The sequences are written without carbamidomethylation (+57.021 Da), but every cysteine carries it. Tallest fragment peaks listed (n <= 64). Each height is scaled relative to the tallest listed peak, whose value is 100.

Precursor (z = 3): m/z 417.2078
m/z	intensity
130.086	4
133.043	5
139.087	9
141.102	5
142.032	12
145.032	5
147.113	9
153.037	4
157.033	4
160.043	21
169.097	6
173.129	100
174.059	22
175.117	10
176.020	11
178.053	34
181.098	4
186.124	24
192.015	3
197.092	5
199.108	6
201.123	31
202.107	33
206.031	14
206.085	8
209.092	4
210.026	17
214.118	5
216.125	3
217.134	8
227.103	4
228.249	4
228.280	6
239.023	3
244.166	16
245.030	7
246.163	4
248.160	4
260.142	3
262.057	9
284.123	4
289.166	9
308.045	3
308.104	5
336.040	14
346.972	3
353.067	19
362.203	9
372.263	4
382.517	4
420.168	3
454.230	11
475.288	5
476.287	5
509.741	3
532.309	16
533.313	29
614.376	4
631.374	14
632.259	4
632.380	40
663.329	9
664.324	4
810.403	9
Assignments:
y(1) 147.113
y(2) 244.166
y(3) 372.263
y(5) 663.329
y(6) 810.403
y(7)²⁺ 454.230
b(2) 214.118
y(1)-NH3 130.086
y(8)-H2O²⁺ 509.741
b(2)-NH3 197.092
a(2) 186.124
Imm-C(cam) 133.043
Best candidate: NVEPFCMKPK
Estimated probability: 0.90
Molecular formula: C55H88N14O15S2; Precursor mass error: +1.7 ppm; Measured neutral mass: 1248.602 Da; Residues the ladder does not order: N1-V2, C6-M7
Looks chimeric with: SLVGLGGTK, charge 2, m/z 416.25; its peaks: b(2) 201.123, y(2) 248.160, y(4) 362.203, y(5) 475.288, y(6) 532.309, y(7) 631.374

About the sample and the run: The sample comes from Temnothorax nylanderi. Enzyme used for proteolysis: trypsin. Spectra were acquired by HCD fragmentation; the instrument was Q Exactive HF.